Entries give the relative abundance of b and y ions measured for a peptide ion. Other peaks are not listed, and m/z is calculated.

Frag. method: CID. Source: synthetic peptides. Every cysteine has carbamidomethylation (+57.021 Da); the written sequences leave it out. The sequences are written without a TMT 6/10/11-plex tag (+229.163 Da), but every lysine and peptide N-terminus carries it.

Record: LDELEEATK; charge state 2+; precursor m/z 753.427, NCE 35
343.254 21 b1
376.276 31 y1
458.281 100 b2
477.323 28 y2
548.361 54 y3
587.324 51 b3
677.403 47 y4
700.408 36 b4
806.446 40 y5
829.450 55 b5
919.530 51 y6
958.493 55 b6
1029.530 29 b7
1048.572 87 y7
1130.578 19 b8
1163.599 41 y8

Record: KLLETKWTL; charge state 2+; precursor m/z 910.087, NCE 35
471.823 2 b4^2
560.334 1 y7^2
587.428 41 b1
616.876 2 y8^2
700.512 83 b2
700.976 34 b6^2
776.487 17 y4
794.016 100 b7^2
813.596 22 b3
844.539 68 b8^2
877.534 50 y5
942.639 39 b4
1006.577 18 y6
1043.687 9 b5
1119.661 25 y7
1232.745 32 y8
1400.944 1 b6

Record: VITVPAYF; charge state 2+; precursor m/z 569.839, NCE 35
329.150 10 y2
442.323 2 b2
497.239 80 y4
642.439 100 b4
810.440 45 y7
973.592 14 b7

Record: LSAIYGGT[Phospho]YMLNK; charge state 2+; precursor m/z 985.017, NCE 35
343.254 10 b1
376.276 17 y1
430.286 12 b2
490.319 8 y2
501.323 21 b3
568.275 2 y7^2
596.785 2 y8^2
603.403 11 y3
614.407 30 b4
678.317 1 y9^2
734.443 13 y4
770.378 1 y11^2
777.471 21 b5
813.894 5 y12^2
834.492 9 b6
891.514 100 b7
897.507 38 y5
1072.528 2 b8
1078.521 2 y6
1135.542 3 y7
1192.563 9 y8
1235.591 1 b9
1355.627 10 y9
1366.632 5 b10
1468.711 2 y10
1479.716 4 b11
1539.748 2 y11
1593.759 4 b12
1626.780 3 y12

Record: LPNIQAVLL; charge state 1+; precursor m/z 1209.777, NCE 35
343.254 2 b1
554.350 6 b3
667.434 15 b4
795.493 31 b5
866.530 50 b6
867.530 17 y8
965.598 100 b7
1078.682 81 b8

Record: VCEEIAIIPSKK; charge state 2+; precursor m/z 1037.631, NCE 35
329.239 2 b1
376.276 4 y1
489.269 2 b2
618.312 7 b3
728.979 1 y9^2
733.534 2 y2
747.354 23 b4
820.566 4 y3
849.997 4 b11^2
860.439 24 b5
873.515 6 y11^2
917.618 100 y4
931.476 44 b6
1030.703 14 y5
1044.560 32 b7
1143.786 12 y6
1157.644 53 b8
1214.824 21 y7
1327.908 7 y8
1456.950 5 y9
1585.993 2 y10
1698.986 2 b11
1746.024 5 y11

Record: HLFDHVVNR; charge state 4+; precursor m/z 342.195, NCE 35
175.119 10 y1
184.118 9 b1^2
194.619 2 y3^2
240.660 4 b2^2
244.153 17 y4^2
289.162 30 y2
293.827 20 b5^3
296.156 2 y7^3
312.682 12 y5^2
314.194 6 b3^2
326.850 9 b6^3
333.851 29 y8^3
359.873 2 b7^3
367.229 31 b1
370.196 13 y6^2
371.708 10 b4^2
388.230 66 y3
397.887 3 b8^3
440.237 100 b5^2
443.730 29 y7^2
480.313 6 b2
487.299 10 y4
489.772 10 b6^2
500.272 15 y8^2
627.382 3 b3
742.409 7 b4

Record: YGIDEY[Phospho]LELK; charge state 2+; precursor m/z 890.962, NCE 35
376.276 43 y1
393.234 14 b1
450.255 16 b2
487.762 2 y5^2
489.360 41 y2
563.339 23 b3
618.402 12 y3
666.339 2 y8^2
678.366 100 b4
731.486 13 y4
807.409 22 b5
974.516 16 y5
1050.438 10 b6
1103.559 23 y6
1163.522 10 b7
1218.586 31 y7
1292.565 34 b8
1331.670 5 y8
1388.691 24 y9
1405.649 23 b9

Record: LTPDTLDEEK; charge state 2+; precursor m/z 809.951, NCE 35
343.254 36 b1
376.276 22 y1
444.302 46 b2
505.318 22 y2
588.303 4 y8^2
634.361 84 y3
638.827 5 y9^2
656.382 81 b4
749.388 21 y4
757.429 7 b5
862.472 10 y5
870.513 8 b6
963.520 86 y6
985.540 68 b7
1078.547 8 y7
1114.583 16 b8
1175.599 100 y8
1243.625 14 b9
1276.647 36 y9

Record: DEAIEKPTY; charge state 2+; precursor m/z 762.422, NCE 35
283.129 1 y2
345.197 18 b1
380.182 4 y3
474.240 24 b2
545.277 25 b3
572.834 100 b6^2
621.361 7 b7^2
658.361 35 b4
671.885 32 b8^2
737.440 39 y4
787.404 40 b5
866.482 22 y5
979.566 16 y6
1050.603 25 y7
1144.661 13 b6
1179.646 15 y8

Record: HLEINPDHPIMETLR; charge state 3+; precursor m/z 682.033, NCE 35
195.129 1 y3^2
305.182 3 b3^2
325.171 1 y5^2
361.724 3 b4^2
367.229 6 b1
389.251 7 y3
418.745 9 b5^2
430.239 10 y7^2
467.271 4 b6^2
480.313 5 b2
498.768 11 y8^2
518.293 3 y4
524.785 4 b7^2
593.314 43 b8^2
604.808 22 y10^2
609.356 19 b3
641.841 3 b9^2
649.334 17 y5
661.830 7 y11^2
698.383 3 b10^2
718.372 5 y12^2
722.440 12 b4
762.418 10 y6
763.903 5 b11^2
782.893 2 y13^2
828.424 9 b12^2
836.483 40 b5
839.435 4 y14^2
859.471 100 y7
878.948 2 b13^2
933.536 1 b6
935.490 4 b14^2
996.530 12 y8
1048.562 37 b7
1111.556 2 y9
1185.621 4 b8
1208.609 7 y10